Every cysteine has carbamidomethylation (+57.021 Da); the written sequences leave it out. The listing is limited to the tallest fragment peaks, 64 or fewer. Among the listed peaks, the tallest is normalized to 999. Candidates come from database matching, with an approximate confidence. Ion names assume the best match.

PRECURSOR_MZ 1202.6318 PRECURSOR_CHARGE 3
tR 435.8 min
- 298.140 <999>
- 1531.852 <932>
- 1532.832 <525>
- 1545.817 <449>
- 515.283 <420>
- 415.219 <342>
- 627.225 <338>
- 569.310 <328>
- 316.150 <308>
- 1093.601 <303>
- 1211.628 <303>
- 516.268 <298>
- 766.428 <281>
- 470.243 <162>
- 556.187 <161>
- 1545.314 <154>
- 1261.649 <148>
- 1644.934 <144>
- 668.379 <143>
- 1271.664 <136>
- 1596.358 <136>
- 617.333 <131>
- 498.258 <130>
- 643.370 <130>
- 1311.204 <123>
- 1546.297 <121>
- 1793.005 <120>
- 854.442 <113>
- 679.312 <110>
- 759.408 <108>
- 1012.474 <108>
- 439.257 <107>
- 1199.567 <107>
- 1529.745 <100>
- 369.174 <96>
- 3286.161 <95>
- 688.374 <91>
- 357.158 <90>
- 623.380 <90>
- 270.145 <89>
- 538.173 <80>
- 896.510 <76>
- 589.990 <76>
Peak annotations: y5 at 515.28; y6 at 643.37; y10 at 1093.60; y14 at 1531.85; y14²⁺ at 766.43; y15 at 1644.93; y16²⁺ at 896.51; y22²⁺ at 1211.63; y28²⁺ at 1545.31; b3 at 316.15; b4 at 415.22; b5 at 516.27; b28²⁺ at 1545.82; b3-H2O at 298.14; b5-H2O at 498.26; internal-PQM at 357.16; internal-PAEA at 369.17; internal-PLLD at 439.26; internal-PQML at 470.24; internal-PQMLV at 569.31; internal-PQMLVV at 668.38
Match: DSLVTPQMLVVADTEDVFIPLLDGFFVKPAEAK at M+1, 0.75
Measured neutral mass: 3604.874 Da (M+1 peak)

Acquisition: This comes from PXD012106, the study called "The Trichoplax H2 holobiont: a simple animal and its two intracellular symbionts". Derived from Trichoplax sp. H2. Sample details: material: whole animals. The peptides come from proteins digested with trypsin. MS2 spectra: HCD, acquired on Q Exactive.